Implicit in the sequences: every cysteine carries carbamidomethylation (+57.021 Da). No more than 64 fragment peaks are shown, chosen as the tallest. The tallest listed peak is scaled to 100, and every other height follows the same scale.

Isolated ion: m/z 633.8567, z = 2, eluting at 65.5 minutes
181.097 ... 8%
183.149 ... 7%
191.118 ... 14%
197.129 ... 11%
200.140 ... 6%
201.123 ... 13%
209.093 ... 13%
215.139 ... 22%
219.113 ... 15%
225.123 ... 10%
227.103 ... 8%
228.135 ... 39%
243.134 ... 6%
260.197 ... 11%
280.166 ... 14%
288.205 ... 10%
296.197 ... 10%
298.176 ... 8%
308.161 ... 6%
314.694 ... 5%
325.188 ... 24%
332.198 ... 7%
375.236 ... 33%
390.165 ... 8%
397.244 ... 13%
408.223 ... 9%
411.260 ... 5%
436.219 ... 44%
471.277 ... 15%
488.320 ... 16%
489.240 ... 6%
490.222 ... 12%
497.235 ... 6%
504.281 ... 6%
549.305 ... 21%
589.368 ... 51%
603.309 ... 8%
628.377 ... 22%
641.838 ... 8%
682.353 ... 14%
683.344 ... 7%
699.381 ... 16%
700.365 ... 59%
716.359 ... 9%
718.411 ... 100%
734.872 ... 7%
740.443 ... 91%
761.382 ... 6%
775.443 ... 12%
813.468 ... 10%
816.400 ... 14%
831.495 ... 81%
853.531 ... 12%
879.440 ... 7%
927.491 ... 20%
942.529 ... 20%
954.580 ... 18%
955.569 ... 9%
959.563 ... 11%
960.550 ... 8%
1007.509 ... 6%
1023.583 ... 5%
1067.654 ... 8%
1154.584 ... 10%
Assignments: b6 (718.41), b7 (831.50), y4 (436.22), y5 (549.31)
Plausible peptides:
1. KFISEIISSSR: 0.60
Precursor neutral mass: 1265.699 Da

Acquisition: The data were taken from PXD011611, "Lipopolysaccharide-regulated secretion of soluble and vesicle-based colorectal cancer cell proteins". Species sampled: Homo sapiens. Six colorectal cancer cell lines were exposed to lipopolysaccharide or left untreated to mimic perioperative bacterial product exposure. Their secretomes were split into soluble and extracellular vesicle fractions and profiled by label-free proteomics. Sample conditions: health: colorectal cancer. The proteins had been digested by trypsin. The mass spectrometer used was Q Exactive, with HCD as the fragmentation method.